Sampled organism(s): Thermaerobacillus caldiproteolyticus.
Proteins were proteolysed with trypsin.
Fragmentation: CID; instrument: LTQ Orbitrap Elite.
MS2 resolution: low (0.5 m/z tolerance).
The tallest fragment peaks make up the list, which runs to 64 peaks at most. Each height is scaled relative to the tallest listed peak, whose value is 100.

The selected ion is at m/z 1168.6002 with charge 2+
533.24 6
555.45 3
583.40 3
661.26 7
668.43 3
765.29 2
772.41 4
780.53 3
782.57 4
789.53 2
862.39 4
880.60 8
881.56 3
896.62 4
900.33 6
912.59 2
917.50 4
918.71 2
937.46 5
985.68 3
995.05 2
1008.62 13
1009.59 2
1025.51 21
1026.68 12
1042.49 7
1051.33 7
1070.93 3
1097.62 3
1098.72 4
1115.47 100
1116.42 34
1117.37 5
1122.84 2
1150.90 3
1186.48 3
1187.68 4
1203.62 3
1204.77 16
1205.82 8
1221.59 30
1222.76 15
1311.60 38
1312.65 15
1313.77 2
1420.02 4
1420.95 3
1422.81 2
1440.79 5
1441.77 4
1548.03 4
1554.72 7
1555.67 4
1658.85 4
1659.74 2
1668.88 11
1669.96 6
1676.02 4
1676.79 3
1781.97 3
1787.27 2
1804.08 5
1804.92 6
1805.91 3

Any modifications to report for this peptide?
Affirmative: carbamidomethylation on C22.

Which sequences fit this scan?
{"AALDALLNNEPVPTQQKPSIGC(cam)": "99%"}

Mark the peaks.
533.24	y5
661.26	y6
668.43	b7
765.29	b8-NH3
772.41	y7-NH3
900.33	y8-NH3
917.50	y8
1008.62	b10-NH3
1009.59	b10-NH3 isotope
1025.51	b10
1026.68	b10 isotope
1115.47	y10
1116.42	y10 isotope
1203.62	b12-H2O
1221.59	b12
1222.76	b12 isotope
1311.60	y12
1312.65	y12 isotope
1422.81	y13-H2O
1440.79	y13
1441.77	y13 isotope
1554.72	y14
1555.67	y14 isotope
1658.85	b16-NH3
1659.74	b16-NH3 isotope
1668.88	y15
1669.96	y15 isotope
1781.97	y16
1804.08	b17
1804.92	b17 isotope

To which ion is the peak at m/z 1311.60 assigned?
The annotation at m/z 1311.60 is y12, which stands for the last 12 residues (PVPTQQKPSIGC), charge 1+.